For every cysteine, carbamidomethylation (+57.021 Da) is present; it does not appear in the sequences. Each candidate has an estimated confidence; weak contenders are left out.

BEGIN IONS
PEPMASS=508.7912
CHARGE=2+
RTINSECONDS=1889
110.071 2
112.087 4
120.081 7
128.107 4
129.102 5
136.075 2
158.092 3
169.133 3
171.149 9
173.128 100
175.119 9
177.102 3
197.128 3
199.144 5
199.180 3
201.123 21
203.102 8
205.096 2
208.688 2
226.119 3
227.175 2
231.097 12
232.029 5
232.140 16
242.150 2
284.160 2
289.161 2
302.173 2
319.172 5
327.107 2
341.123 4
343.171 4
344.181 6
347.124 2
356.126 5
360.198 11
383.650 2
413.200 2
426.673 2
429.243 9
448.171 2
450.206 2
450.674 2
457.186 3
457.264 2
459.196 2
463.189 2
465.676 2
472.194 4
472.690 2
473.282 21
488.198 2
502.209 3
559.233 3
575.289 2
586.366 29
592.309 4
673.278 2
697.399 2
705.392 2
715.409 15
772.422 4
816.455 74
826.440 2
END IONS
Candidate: TVTELLQGR (99%)
PTMs: none
Formula: C43H77N13O15
Calculated monoisotopic mass: 1015.5662 Da
Intensity explained: 73%
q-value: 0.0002
Precursor neutral mass: 1015.568 Da
Fragment assignments: a2+ at 173.128, y7+ at 816.455, y5+ at 586.366, y4+ at 473.282, b2+ at 201.123, y2+ at 232.140, y6+ at 715.409, int TE at 231.097, y3+ at 360.198, y1+ at 175.119, int TE-CO at 203.102, int TEL at 344.181, Imm-R-NH3 at 112.087, y3-NH3+ at 343.171, y1-NH3+ at 158.092, int LL-CO at 199.180, b3-H2O+ at 284.160, int LL at 227.175, int LQ at 242.150, y6-H2O+ at 697.399, b3+ at 302.173, b4-H2O+ at 413.200, int TELL at 457.264

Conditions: Enzyme used for proteolysis: trypsin. Peptides were fragmented with HCD and the spectra were recorded on Q Exactive.